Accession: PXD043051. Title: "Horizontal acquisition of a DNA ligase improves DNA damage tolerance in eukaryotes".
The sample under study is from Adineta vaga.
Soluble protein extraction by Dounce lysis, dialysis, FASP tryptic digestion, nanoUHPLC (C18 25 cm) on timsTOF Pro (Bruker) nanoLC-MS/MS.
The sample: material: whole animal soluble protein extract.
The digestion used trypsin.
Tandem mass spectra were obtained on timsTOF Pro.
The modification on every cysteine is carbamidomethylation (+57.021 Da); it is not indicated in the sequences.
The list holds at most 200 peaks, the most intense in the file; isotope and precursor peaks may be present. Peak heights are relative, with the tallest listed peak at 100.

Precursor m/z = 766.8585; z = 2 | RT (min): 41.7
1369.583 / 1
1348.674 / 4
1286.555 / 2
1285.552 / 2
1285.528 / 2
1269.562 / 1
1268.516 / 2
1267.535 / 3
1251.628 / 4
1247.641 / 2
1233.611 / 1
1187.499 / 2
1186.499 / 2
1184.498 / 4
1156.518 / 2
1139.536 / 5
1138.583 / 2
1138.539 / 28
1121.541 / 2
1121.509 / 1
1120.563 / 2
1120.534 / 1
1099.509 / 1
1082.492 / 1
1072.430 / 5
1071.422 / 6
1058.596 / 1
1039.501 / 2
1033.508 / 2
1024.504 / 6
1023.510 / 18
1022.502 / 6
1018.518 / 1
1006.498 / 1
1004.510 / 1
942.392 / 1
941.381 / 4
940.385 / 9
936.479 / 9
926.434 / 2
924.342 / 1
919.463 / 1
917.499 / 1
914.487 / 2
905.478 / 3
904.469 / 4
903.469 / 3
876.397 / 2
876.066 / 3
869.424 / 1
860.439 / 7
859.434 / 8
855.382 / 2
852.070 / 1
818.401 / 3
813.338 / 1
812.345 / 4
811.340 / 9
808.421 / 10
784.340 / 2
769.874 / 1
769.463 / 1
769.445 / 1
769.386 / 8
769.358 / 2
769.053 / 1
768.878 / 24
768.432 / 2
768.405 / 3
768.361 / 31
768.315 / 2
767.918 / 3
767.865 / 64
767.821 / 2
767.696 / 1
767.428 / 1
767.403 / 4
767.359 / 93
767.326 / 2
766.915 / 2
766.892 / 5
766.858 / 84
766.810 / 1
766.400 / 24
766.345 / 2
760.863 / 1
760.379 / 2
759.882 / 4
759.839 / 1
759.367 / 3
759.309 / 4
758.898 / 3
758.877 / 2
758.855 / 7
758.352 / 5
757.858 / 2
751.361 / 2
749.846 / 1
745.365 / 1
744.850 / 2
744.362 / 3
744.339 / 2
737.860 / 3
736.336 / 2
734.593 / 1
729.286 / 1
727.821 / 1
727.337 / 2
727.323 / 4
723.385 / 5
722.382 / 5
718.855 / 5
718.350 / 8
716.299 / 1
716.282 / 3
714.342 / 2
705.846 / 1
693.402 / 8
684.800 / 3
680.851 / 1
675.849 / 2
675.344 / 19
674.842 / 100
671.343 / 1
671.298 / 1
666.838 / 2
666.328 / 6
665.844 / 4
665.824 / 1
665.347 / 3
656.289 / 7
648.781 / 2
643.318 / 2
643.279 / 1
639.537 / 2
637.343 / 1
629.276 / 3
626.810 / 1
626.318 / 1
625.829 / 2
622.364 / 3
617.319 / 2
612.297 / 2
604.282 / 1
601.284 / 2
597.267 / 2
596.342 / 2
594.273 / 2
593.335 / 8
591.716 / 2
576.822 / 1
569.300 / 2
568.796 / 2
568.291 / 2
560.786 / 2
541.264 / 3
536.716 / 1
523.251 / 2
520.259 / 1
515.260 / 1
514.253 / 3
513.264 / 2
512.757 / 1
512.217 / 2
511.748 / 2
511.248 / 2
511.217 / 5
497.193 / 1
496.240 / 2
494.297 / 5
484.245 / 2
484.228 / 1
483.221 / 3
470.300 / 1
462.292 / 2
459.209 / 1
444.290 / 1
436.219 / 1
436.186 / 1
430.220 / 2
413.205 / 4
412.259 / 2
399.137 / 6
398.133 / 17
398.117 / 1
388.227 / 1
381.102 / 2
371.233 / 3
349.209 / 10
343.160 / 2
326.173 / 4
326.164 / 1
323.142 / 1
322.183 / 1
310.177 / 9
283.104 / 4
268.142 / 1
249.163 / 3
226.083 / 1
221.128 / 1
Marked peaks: 283.104 b3+, 343.160 int. NDL, 349.209 y3+, 381.102 b4-NH3+, 398.133 b4+, 399.137 b4+ 13C, 430.220 y7++, 444.290 y4-H2O+, 462.292 y4+, 483.221 a5+, 484.228 a5+ 13C, 511.217 b5+, 511.748 y8++, 512.217 b5+ 13C, 568.291 y9++, 568.796 y9++ 13C, 569.300 y9++ 13C2, 593.335 y5+, 643.279 b11++, 684.800 b12-H2O++, 722.382 y6+, 757.858 p-H2O++, 758.352 p-NH3++, 758.855 p-NH3++ 13C, 766.858 p++, 811.340 b7+, 812.345 b7+ 13C, 859.434 y7+, 860.439 y7+ 13C, 940.385 b8+, 941.381 b8+ 13C, 942.392 b8+ 13C2, 1022.502 y8+, 1071.422 b9+, 1072.430 b9+ 13C, 1156.518 a10+, 1184.498 b10+, 1267.535 b11-H2O+, 1268.516 b11-NH3+, 1285.552 b11+, 1286.555 b11+ 13C, 1369.583 b12-NH3+
Best hit: [-18.0106]-EGNDLYHEMITTK [75%]